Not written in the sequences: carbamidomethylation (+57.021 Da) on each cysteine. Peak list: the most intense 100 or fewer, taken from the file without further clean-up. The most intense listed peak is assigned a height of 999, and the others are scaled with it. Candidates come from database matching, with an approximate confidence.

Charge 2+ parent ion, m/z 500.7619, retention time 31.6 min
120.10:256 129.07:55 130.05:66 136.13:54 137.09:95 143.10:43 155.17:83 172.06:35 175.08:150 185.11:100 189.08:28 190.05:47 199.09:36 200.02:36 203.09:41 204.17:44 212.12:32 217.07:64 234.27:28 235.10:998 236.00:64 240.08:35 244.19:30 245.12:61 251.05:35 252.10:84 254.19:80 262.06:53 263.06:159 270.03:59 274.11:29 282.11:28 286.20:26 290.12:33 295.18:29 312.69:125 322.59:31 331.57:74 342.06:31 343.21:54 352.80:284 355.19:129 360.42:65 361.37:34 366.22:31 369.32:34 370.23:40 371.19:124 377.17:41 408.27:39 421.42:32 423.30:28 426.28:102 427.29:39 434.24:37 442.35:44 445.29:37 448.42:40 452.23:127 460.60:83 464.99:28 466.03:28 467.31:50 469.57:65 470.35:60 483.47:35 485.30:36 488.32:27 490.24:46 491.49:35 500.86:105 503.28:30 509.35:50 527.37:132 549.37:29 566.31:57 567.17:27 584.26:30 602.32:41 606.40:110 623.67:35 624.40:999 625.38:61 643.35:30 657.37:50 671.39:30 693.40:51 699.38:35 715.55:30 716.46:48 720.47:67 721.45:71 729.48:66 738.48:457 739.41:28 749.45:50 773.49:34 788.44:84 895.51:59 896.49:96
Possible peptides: {"DFNPTATVK[Label:13C(6)15N(2)]": 0.99}
Modified residues: a heavy SILAC label on K9
Formula: C38[13C]6H69N9[15N]2O15
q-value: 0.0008
Source protein: Hexokinase-1 (HK1, P19367)
Protein positions: 54-62
Species: Homo sapiens
Residues the ladder does not order: D1-F2
Fragment matches: [(155.17, "y1"), (254.19, "y2"), (355.19, "y3"), (426.28, "y4"), (527.37, "y5"), (624.40, "y6"), (312.69, "y6++"), (738.48, "y7"), (263.06, "b2"), (377.17, "b3"), (137.09, "y1-H2O"), (408.27, "y4-H2O"), (509.35, "y5-H2O"), (606.40, "y6-H2O"), (721.45, "y7-NH3"), (245.12, "b2-H2O"), (235.10, "a2"), (120.10, "immonium F"), (427.29, "y4 isotope"), (625.38, "y6 isotope"), (739.41, "y7 isotope")]

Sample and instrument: The sample originates from Homo sapiens. Sample details: strain: HEK293 Flp-In T-REx; material: whole cell lysate; medium: SILAC DMEM high glucose with 10% dialyzed FBS; time: 72 h after siRNA transfection; silac mix: TRABD siRNA versus non-targeting siRNA. Enzyme: trypsin. Acquisition: HCD on Orbitrap Ascend. MS2 resolution: low (0.5 m/z tolerance).